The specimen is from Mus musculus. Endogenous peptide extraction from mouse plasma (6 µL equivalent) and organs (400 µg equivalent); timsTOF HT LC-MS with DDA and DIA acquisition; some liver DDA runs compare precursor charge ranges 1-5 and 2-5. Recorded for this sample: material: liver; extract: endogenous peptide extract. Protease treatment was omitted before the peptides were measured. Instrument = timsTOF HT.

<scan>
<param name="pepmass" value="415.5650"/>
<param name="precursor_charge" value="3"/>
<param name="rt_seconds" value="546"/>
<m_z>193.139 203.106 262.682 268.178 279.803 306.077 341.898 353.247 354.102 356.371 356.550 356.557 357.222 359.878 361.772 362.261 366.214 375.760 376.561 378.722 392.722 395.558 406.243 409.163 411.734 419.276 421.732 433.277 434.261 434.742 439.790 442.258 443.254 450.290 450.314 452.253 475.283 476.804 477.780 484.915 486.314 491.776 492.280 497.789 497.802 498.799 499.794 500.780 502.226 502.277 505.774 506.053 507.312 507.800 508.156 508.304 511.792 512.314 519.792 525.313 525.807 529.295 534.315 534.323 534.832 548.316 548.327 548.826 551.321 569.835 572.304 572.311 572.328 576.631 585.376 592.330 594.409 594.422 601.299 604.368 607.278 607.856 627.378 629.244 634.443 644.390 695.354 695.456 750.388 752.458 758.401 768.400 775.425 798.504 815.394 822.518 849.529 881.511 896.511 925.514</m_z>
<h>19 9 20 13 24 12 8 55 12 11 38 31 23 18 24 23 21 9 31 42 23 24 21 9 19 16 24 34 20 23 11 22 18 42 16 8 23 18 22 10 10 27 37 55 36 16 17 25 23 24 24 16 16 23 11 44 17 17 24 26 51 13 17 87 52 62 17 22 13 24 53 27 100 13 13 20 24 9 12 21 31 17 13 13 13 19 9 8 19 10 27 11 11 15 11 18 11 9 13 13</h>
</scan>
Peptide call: TEDRVRKPLM 0.90
Calculated monoisotopic mass: 1243.6707 Da; Precursor error: +2.0 ppm; Matched intensity: 13%; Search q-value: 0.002; Protein match: Flavin-containing monooxygenase 5 (Fmo5, P97872); Position in protein: 491-500; Taxon: Mus musculus; Observed mass: 1243.673 Da
Fragment annotation:
m/z 548.316: b9++
m/z 450.290: y7++
m/z 491.776: b8++
m/z 572.311: y9++
m/z 502.226: b4+
m/z 507.800: y8++
m/z 434.742: b7-NH3++
m/z 644.390: y5+
m/z 443.254: b7++
m/z 498.799: y8-H2O++
m/z 601.299: b5+
m/z 203.106: a2+